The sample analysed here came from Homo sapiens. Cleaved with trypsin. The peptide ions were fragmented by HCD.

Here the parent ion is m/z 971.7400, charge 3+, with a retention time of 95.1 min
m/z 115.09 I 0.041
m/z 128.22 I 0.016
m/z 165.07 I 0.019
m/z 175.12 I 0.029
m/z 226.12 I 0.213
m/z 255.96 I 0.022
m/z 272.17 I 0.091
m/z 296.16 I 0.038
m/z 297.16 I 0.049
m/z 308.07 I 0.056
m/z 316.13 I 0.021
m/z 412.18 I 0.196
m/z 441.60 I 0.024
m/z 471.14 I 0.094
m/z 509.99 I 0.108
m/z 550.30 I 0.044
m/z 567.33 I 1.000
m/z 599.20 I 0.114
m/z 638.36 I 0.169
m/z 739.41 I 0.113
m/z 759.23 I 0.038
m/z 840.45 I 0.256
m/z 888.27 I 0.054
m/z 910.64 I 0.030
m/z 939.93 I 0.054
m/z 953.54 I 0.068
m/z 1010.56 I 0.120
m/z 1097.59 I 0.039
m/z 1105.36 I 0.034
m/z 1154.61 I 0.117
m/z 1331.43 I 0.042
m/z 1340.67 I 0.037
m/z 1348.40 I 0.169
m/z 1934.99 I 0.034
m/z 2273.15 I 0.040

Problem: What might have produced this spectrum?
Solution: M[+15.9949]C[+57.0215]YQC[+57.0215]ESEDEPQADGSGLTTAPPTPR
Conf.: 99%

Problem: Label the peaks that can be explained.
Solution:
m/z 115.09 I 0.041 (n/a)
m/z 128.22 I 0.016 (n/a)
m/z 165.07 I 0.019 (n/a)
m/z 175.12 I 0.029 (y1)
m/z 226.12 I 0.213 (internal-PQ)
m/z 255.96 I 0.022 (n/a)
m/z 272.17 I 0.091 (y2)
m/z 296.16 I 0.038 (internal-PPT)
m/z 297.16 I 0.049 (internal-PQA)
m/z 308.07 I 0.056 (b2)
m/z 316.13 I 0.021 (n/a)
m/z 412.18 I 0.196 (internal-PQAD)
m/z 441.60 I 0.024 (n/a)
m/z 471.14 I 0.094 (b3)
m/z 509.99 I 0.108 (n/a)
m/z 550.30 I 0.044 (y5-NH3)
m/z 567.33 I 1.000 (y5)
m/z 599.20 I 0.114 (b4)
m/z 638.36 I 0.169 (y6)
m/z 739.41 I 0.113 (y7)
m/z 759.23 I 0.038 (b5)
m/z 840.45 I 0.256 (y8)
m/z 888.27 I 0.054 (b6)
m/z 910.64 I 0.030 (n/a)
m/z 939.93 I 0.054 (n/a)
m/z 953.54 I 0.068 (y9)
m/z 1010.56 I 0.120 (y10)
m/z 1097.59 I 0.039 (y11)
m/z 1105.36 I 0.034 (n/a)
m/z 1154.61 I 0.117 (y12)
m/z 1331.43 I 0.042 (n/a)
m/z 1340.67 I 0.037 (y14)
m/z 1348.40 I 0.169 (b10)
m/z 1934.99 I 0.034 (n/a)
m/z 2273.15 I 0.040 (n/a)

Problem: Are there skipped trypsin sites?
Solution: Zero missed sites.